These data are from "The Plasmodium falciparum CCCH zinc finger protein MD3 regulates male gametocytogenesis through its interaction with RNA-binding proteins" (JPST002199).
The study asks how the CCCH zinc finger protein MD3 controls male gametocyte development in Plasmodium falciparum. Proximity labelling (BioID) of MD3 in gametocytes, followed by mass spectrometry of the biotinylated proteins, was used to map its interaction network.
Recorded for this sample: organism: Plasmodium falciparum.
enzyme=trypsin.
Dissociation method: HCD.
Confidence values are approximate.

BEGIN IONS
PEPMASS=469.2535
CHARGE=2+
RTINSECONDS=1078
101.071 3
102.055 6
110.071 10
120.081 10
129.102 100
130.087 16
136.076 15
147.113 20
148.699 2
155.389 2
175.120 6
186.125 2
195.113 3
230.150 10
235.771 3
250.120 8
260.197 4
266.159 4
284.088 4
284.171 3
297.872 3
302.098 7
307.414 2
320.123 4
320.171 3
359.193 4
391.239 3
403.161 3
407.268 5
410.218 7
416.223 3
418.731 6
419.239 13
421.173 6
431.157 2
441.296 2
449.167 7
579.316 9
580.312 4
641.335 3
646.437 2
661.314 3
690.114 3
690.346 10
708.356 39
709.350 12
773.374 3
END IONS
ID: TKEGDFIK
Probability correct: 99%
Other candidates: nothing close
Monoisotopic mass: 936.4916 Da
Error: +0.9 ppm
Order taken from the database: G4-D5
Peak assignments: 129.102 = y1-H2O; 708.356 = y6; 147.113 = y1; 130.087 = y1-NH3; 690.346 = y6-H2O; 230.150 = b2; 120.081 = Imm-F; 579.316 = y5; 410.218 = y7-NH3++; 449.167 = int(EGDF); 302.098 = int(EGD); 102.055 = Imm-E; 418.731 = y7++; 407.268 = y3; 320.123 = int(GDF); 260.197 = y2; 359.193 = b3; 284.088 = int(EGD-H2O); 773.374 = b7-H2O